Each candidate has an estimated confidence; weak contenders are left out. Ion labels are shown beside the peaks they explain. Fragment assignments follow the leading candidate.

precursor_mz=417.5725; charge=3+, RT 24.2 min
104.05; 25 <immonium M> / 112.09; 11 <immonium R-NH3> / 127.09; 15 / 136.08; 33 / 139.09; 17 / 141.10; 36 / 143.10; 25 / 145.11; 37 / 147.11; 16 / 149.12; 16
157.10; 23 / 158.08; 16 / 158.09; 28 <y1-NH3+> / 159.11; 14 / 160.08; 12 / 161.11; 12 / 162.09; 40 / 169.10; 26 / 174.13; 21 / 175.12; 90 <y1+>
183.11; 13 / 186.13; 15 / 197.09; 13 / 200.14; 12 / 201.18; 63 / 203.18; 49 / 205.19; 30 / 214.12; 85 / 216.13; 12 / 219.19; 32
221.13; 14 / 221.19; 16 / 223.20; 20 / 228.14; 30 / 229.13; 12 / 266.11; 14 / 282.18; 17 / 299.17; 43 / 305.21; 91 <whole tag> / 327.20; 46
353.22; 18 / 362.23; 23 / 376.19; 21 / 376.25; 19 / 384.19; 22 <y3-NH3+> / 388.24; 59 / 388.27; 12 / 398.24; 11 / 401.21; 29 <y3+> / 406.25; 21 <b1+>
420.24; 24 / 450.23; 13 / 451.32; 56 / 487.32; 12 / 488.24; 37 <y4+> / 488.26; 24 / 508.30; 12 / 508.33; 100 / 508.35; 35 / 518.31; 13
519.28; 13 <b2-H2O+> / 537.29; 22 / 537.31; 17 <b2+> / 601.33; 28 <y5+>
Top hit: (+304.21)-TMIISPER (99%)
PTMs: an iTRAQ 8-plex tag on the N-terminus
Molecular formula: C47[13C]7H95N14[15N]O16S
Calculated mass: 1249.7007 Da
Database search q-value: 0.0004
From protein: Splicing factor 3b subunit 1 (SF3B1, A0ABI7YAB4)
Neutral mass: 1249.696 Da

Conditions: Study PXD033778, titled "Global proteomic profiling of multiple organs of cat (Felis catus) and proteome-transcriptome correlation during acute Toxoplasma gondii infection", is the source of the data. The sample was obtained from Felis catus. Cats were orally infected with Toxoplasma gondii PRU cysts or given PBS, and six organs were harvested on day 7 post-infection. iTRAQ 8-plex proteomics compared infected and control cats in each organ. Conditions of this sample: time: 7 days post-infection. The protease used was trypsin. Acquired on TripleTOF 5600.